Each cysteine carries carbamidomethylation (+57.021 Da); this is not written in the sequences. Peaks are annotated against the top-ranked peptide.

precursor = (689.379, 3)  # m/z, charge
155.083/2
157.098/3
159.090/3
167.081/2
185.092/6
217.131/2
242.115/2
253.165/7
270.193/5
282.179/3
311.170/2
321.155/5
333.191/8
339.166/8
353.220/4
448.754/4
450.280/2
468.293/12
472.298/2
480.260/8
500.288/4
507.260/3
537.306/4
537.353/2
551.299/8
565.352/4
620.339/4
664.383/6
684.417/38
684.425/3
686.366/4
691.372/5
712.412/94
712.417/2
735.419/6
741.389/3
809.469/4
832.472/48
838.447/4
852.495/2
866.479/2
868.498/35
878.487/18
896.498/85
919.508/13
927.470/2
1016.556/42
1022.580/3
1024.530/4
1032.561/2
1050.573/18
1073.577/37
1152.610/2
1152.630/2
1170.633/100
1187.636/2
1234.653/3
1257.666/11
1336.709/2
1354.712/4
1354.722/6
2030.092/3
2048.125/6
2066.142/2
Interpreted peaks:
mz,ion
333.191,y2
480.260,y3
551.299,y4
664.383,y5
735.419,y6
832.472,y7
919.508,y8
1016.556,y9
1073.577,y10
1170.633,y11
1257.666,y12
1354.712,y13
270.193,b2
468.293,b4
565.352,b5
712.412,b6
809.469,b7
896.498,b8
448.754,b8++
1050.573,b10
1234.653,b12
1152.610,y11-H2O
1336.709,y13-H2O
253.165,b2-NH3
450.280,b4-H2O
878.487,b8-H2O
1032.561,b10-H2O
537.353,a5
684.417,a6
868.498,a8
1022.580,a10
155.083,internal PG
157.098,internal PS-CO
167.081,internal PS-H2O
185.092,internal PS
242.115,internal SPG
282.179,internal PAL
339.166,internal PSPG
353.220,internal PALA
500.288,internal PALAF
507.260,internal PGPSPA
537.306,internal PSPALA
686.366,internal PALAFW
159.090,imm W
Peptide candidates:
* LRPTPFPSPGPSPALAFWK (almost certain, 99%)
Mods: none
Formula: C101H148N24O23
Intensity explained: 91%
Backbone bonds with an ion: 15 of 18
Measured neutral mass: 2065.115 Da

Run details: The sample comes from Sus scrofa domesticus. The study compares the proteome of fresh and frozen-thawed boar spermatozoa taken from the cauda epididymis and from the ejaculate of the same boars, which differ in how well they survive freezing. Four sperm sources (fresh and frozen-thawed, epididymal and ejaculated) were quantified by SWATH with three technical replicates each. The sample: material: spermatozoa. Cleavage enzyme: trypsin. Instrument: TripleTOF 5600.